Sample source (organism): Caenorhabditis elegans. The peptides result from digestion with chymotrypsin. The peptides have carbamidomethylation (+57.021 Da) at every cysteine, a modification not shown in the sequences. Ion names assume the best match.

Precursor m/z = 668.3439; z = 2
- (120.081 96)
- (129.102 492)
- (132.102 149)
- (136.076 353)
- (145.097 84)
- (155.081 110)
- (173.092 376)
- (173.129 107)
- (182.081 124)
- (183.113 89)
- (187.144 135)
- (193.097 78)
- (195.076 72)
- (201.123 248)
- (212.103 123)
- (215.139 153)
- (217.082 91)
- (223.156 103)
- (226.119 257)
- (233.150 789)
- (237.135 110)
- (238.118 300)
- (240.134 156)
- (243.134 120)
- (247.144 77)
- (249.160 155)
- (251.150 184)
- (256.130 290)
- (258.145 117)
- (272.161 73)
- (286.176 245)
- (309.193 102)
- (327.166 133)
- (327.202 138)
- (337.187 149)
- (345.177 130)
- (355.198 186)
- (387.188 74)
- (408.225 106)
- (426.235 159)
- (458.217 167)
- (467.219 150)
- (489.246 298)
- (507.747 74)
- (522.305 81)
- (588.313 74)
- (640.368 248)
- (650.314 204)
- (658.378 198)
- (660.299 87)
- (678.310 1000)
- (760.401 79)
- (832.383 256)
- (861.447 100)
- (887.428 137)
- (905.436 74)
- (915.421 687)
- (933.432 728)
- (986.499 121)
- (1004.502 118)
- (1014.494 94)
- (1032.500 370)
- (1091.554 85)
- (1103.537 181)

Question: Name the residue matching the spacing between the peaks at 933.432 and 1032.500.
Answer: Here the gap is 99.068, a match for valine (V) with its residue mass of 99.068.

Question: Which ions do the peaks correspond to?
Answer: 678.31 (b6), 233.15 (y2), 933.43 (b9), 915.42 (b9-H2O), 173.09 (internal-AT), 1032.50 (b10), 136.08 (Y immonium), 238.12 (internal-PGT-H2O), 256.13 (internal-PGT), 832.38 (b8), 640.37 (y7-H2O), 201.12 (internal-TV), 286.18 (y3-H2O), 650.31 (a6), 658.38 (y7), 355.20 (internal-PGTV), 1103.54 (b11), 426.24 (internal-PGTVA), 240.13 (b2-H2O), 215.14 (y2-H2O), 467.22 (b9²⁺), 132.10 (y1), 1004.50 (a10), 258.15 (b2), 155.08 (internal-PG), 173.13 (internal-TV-CO), 1014.49 (b10-H2O), 183.11 (internal-TV-H2O), 660.30 (b6-H2O), 145.10 (internal-AT-CO), 905.44 (a9), 387.19 (b3), 507.75 (b10-H2O²⁺), 272.16 (internal-TVA)

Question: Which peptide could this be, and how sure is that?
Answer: KEEAGYPGTVATL [high]